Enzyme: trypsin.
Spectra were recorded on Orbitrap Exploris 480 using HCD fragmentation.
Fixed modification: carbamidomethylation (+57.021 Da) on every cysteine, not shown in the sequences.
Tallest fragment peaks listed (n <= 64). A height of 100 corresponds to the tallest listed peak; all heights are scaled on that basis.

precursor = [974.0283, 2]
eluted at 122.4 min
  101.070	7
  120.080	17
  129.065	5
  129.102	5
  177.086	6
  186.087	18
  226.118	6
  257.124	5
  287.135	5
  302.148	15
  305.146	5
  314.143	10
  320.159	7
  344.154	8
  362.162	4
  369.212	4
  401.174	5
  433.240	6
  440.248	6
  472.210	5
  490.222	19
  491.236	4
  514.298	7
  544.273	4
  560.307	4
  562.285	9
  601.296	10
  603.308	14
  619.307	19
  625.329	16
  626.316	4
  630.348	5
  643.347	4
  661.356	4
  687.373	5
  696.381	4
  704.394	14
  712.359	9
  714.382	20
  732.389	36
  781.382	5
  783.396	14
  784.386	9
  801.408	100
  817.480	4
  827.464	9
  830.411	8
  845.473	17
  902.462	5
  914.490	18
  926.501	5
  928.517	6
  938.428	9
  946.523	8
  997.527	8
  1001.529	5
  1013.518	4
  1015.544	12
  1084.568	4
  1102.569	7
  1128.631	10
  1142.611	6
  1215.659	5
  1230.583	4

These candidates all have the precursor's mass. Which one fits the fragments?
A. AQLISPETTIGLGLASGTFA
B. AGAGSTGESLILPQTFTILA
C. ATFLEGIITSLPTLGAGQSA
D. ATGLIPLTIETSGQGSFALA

Option C, ATFLEGIITSLPTLGAGQSA.

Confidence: 0.99
Peak identities:
y2 177.086
y3 305.146
y4 362.162
y6 490.222
y7 603.308
y9 801.408
y10 914.490
y11 1001.529
y12 1102.569
y13 1215.659
b3 320.159
b4 433.240
b5 562.285
b6 619.307
b7 732.389
b8 845.473
b9 946.523
y3-18 287.135
y4-18 344.154
y6-18 472.210
y9-18 783.396
y9-17 784.386
y12-18 1084.568
b3-18 302.148
b5-18 544.273
b6-18 601.296
b7-18 714.382
b8-18 827.464
b9-18 928.517
b10-18 1015.544
b11-18 1128.631
a7 704.394
a8 817.480
internal GA 129.065
internal GQ 186.087
internal AGQ 257.124
internal GAGQ 314.143
internal PTLG 369.212
internal PTLGA 440.248
Q immonium 101.070
F immonium 120.080